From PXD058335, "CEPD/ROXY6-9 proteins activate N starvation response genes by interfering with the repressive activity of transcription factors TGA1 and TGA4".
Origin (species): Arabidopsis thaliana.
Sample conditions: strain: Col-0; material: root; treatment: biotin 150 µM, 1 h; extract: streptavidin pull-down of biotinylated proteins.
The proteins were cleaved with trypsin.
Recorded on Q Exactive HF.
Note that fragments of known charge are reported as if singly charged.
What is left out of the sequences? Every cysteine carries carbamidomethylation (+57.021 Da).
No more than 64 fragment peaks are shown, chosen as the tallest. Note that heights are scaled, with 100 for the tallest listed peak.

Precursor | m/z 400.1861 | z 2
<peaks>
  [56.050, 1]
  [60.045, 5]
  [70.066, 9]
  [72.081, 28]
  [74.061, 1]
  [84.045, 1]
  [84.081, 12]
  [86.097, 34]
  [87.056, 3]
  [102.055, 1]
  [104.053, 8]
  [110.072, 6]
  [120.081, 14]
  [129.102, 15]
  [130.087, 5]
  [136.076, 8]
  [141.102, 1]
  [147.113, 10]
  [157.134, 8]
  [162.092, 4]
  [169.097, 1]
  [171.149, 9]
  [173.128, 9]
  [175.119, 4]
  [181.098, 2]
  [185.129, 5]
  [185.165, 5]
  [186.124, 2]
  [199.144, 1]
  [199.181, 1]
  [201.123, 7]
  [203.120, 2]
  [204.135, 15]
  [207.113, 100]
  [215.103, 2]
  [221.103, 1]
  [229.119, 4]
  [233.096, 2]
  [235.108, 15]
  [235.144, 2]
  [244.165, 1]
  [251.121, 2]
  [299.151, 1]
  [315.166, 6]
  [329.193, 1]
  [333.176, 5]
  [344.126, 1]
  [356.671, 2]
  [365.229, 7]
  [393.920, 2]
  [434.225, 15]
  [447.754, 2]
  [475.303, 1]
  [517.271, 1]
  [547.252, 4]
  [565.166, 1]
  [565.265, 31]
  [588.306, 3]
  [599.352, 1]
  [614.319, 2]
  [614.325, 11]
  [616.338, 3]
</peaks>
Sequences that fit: {"SFMTEGK": 0.99}
Molecular formula: C34H54N8O12S | Precursor mass error: -0.7 ppm | Share of listed intensity explained: 57% | Backbone bonds with an ion: 6 of 6 | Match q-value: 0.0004 | Stretches of unproven order: none
Marked peaks: 207.113 a2 | 565.265 y5 | 129.102 y1-18 | 204.135 y2 | 235.108 b2 | 434.225 y4 | 120.081 Imm-F | 84.081 Imm-K-17 | 147.113 y1 | 104.053 Imm-M | 315.166 y3-18 | 60.045 a1 | 333.176 y3 | 130.087 y1-17 | 547.252 y5-18 | 186.124 y2-18 | 356.671 y6^2+ | 233.096 internal-MT | 74.061 Imm-T | 84.045 Imm-E-18 | 102.055 Imm-E